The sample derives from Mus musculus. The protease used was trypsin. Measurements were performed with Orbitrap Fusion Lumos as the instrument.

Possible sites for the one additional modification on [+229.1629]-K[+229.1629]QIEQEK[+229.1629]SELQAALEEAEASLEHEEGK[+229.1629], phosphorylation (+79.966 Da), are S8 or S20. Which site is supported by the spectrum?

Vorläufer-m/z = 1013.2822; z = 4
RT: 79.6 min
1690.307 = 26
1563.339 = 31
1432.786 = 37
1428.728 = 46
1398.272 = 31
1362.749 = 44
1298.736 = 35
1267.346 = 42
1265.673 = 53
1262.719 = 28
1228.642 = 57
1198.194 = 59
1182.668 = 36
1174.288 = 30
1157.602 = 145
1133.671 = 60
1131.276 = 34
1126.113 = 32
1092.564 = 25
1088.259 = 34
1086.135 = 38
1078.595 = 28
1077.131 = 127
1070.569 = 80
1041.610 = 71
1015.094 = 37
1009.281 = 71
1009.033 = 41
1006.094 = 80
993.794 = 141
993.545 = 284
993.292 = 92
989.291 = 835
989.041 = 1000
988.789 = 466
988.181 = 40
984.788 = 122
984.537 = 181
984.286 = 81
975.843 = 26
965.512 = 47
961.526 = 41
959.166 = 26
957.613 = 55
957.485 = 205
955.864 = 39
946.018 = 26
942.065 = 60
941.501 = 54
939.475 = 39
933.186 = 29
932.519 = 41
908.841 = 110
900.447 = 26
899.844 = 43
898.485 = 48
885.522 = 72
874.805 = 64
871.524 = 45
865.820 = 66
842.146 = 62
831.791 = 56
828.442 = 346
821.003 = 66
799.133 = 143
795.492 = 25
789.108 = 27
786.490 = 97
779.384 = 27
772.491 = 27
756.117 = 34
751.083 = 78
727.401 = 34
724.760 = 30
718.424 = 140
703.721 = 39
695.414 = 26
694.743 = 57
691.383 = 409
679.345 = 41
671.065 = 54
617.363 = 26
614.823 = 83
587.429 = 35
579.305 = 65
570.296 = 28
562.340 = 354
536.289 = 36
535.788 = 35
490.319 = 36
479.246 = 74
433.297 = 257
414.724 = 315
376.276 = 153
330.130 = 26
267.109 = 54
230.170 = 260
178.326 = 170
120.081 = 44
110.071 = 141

The residue carrying it is S8: [+229.1629]-K[+229.1629]QIEQEK[+229.1629]S[+79.9663]ELQAALEEAEASLEHEEGK[+229.1629]. Placement on S8 fits y9++ at 614.823, b13+++ at 751.083 and y8 at 1157.602; placement on S20 does not.

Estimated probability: 0.99
Assigned peaks:
mz,ion
989.041,prec-H3PO4++++ M+1
989.291,prec-H3PO4++++ M+2
988.789,prec-H3PO4++++
691.383,y4
562.340,y3
828.442,y5
414.724,y5++
230.170,intact tag
433.297,y2
957.485,y6
376.276,y1
1157.602,y8
110.071,immonium H
1077.131,b13-H3PO4++
786.490,b7++
614.823,y9++
1070.569,y7
1006.094,b11-H3PO4++
751.083,b13+++
479.246,y6++
885.522,b9-H3PO4++
1009.281,prec-NH3++++ M+1
1041.610,b12-H3PO4++
821.003,b8-H3PO4++
579.305,y8++
874.805,b16+++
1133.671,b14-H3PO4++
942.065,b10-H3PO4++
1198.194,b15-H3PO4++
1228.642,y9
831.791,b15+++
957.613,b4
941.501,b18+++
267.109,EH internal
898.485,b17+++
1428.728,y11
1362.749,b18-H3PO4++
1009.033,prec-NH3++++
679.345,y10++
939.475,y6-H2O
703.721,b11+++
536.289,y7++ M+1
1182.668,b14++
587.429,b1
535.788,y7++
727.401,b12+++
1126.113,b13++
1398.272,b19-H3PO4++
1262.719,b16-H3PO4++
570.296,y8-H2O++
779.384,y12++
900.447,y14++
330.130,EEA internal